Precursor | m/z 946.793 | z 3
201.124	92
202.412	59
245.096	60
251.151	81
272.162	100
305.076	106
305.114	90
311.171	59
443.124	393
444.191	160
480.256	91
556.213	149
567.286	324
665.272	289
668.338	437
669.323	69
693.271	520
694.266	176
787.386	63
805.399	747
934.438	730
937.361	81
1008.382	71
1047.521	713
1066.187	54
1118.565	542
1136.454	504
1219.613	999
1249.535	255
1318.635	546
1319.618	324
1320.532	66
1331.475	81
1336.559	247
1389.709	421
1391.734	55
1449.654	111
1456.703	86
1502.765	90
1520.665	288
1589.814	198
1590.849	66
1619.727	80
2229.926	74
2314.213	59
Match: C(pyrocam)PSDLHPM(ox)AQLSLAVTALEHTSSFAR 70%
Identified fragments: {"201.124": "int(LS)", "245.096": "int(PM(ox))", "251.151": "int(LH)", "272.162": "int(SLA)", "443.124": "b4", "444.191": "int(PM(ox)AQ)", "480.256": "y4", "556.213": "b5", "567.286": "y5", "665.272": "a6", "668.338": "y6", "693.271": "b6", "787.386": "y7-18", "805.399": "y7", "934.438": "y8", "937.361": "b8", "1008.382": "b9", "1047.521": "y9", "1118.565": "y10", "1136.454": "b10", "1219.613": "y11", "1249.535": "b11", "1336.559": "b12", "1389.709": "y13", "1449.654": "b13", "1520.665": "b14", "1589.814": "y15", "1619.727": "b15"}

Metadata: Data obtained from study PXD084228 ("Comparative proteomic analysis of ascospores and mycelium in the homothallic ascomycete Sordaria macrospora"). Source species: Sordaria macrospora. The study compares the proteomes of wild-type Sordaria macrospora sexual spores (ascospores) and vegetative mycelium to understand spore stress resistance. Three biological replicates per stage were analysed by label-free quantitative LC-MS after gel fractionation of each sample. Sample details: genotype: wild type; medium: SWG medium. The enzyme used for digestion was trypsin. Tandem mass spectra were obtained on Q Exactive HF by means of HCD fragmentation.